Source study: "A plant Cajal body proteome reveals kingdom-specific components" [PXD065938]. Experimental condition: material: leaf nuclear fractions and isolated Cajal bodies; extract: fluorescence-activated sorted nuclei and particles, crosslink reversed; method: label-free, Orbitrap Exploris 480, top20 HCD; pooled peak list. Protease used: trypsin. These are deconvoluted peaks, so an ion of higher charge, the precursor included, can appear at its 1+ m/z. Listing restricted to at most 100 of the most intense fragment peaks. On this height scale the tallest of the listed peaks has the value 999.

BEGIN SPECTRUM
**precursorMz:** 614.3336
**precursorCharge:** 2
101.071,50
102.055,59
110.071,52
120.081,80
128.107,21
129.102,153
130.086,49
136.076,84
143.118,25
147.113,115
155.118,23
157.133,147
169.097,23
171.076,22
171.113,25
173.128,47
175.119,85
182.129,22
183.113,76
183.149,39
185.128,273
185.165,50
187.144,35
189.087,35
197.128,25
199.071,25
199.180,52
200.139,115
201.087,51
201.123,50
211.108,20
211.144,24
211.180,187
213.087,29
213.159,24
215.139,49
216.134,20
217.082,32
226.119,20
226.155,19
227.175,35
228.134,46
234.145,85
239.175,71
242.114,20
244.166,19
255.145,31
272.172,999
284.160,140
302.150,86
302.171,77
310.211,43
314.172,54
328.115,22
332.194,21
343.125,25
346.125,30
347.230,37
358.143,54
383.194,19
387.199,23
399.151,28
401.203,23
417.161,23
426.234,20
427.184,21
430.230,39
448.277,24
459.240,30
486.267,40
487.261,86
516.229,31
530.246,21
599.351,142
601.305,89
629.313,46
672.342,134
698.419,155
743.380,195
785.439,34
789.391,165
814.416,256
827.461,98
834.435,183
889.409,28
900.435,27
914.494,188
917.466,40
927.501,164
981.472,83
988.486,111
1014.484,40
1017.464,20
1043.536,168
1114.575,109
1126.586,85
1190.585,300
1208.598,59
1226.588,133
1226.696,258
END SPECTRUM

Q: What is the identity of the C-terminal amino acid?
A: That is arginine (R).

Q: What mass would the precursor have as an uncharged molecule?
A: Evaluating 2 × (m/z − 1.00728) gives 1226.653 Da.

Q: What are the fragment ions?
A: E immonium at 102.055 | a2 at 157.133 | y1 at 175.119 | b2 at 185.128 | y2-NH3 at 255.145 | y2 at 272.172 | b3 at 314.172 | internal ESE-H2O at 328.115 | internal ESE at 346.125 | b4-H2O at 383.194 | y3 at 387.199 | b4 at 401.203 | internal AESE at 417.161 | y4 at 486.267 | b5 at 530.246 | y5 at 599.351 | b6 at 629.313 | y6 at 698.419 | y7 at 827.461 | y8 at 914.494 | y9 at 1043.536 | y10 at 1114.575

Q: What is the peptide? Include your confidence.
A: IAESEVIVDPR
Conf.: 0.99

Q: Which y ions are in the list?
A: y1, y2, y3, y4, y5, y6, y7, y8, y9 and y10.

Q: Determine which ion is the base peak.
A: It is y2 at m/z 272.172: the last 2 residues (PR), charge 1+.